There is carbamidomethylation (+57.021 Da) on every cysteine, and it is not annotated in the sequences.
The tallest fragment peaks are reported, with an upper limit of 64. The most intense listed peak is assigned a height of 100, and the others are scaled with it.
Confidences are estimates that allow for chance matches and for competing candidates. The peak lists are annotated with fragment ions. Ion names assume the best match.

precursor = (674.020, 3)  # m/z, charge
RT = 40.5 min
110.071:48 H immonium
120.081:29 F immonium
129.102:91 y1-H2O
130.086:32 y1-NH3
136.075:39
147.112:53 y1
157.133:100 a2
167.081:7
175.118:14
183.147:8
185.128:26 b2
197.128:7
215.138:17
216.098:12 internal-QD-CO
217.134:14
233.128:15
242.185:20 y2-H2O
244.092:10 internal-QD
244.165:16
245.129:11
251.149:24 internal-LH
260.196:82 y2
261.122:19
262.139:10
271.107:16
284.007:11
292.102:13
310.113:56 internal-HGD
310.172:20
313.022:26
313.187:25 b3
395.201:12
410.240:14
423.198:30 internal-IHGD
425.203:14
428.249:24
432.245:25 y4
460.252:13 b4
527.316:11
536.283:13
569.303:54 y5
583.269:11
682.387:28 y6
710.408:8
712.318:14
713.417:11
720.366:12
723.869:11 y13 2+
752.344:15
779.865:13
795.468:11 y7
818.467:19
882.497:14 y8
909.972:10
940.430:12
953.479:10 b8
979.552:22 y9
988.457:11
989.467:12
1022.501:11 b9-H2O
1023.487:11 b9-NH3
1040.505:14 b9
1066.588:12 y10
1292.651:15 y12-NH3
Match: AIQFLHQDSPSLIHGDIK with an M+1 precursor (prob. 90%)
Mods: none
Calculated monoisotopic mass: 2018.0585 Da
Bonds covered: 13 of 17
Protein: Interleukin-1 receptor-associated kinase 1 (IRAK1, P51617)
Position in protein: 325-342
Residues the ladder does not order: A1-I2, H6-D8, G15-D16

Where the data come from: Taxonomy: Homo sapiens. Digestion enzyme: trypsin. Precursor fragmentation: HCD.